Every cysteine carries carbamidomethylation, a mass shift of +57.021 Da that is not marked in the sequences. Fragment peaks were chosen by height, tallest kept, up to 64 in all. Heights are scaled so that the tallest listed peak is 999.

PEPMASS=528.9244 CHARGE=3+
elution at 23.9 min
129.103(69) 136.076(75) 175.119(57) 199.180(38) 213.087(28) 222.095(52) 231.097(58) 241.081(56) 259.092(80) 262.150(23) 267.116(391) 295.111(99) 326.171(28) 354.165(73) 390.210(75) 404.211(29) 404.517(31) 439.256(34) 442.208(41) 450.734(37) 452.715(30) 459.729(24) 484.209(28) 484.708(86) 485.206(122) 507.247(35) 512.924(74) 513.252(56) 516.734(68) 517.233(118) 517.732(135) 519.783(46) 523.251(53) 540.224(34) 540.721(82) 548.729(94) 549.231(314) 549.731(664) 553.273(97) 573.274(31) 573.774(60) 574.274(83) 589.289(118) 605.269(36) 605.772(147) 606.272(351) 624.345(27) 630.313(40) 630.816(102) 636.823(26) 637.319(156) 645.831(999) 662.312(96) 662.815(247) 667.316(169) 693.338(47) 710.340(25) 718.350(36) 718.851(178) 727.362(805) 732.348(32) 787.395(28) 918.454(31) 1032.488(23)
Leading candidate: MYLREPQNYQSR - 99%
Precursor error: -0.1 ppm
Share of listed intensity explained: 48%
Precursor neutral mass: 1583.751 Da
Residues the ladder does not order: R4-E5, P6-Q7
Annotated peaks: immonium Y = 136.08, y1 = 175.12, y2 = 262.15, a2 = 267.12, b2 = 295.11, y3 = 390.21, b7^2+ = 459.73, precursor-NH3^3+ = 523.25, y4 = 553.27, y9^2+ = 589.29, y10-H2O^2+ = 636.82, y10-NH3^2+ = 637.32, y10^2+ = 645.83, b10^2+ = 662.31, y5 = 667.32, b5 = 693.34, y11-NH3^2+ = 718.85, y11^2+ = 727.36, b7 = 918.45, b8 = 1032.49

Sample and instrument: The technique used to fragment the peptides was HCD. The sample consists of synthetic peptides.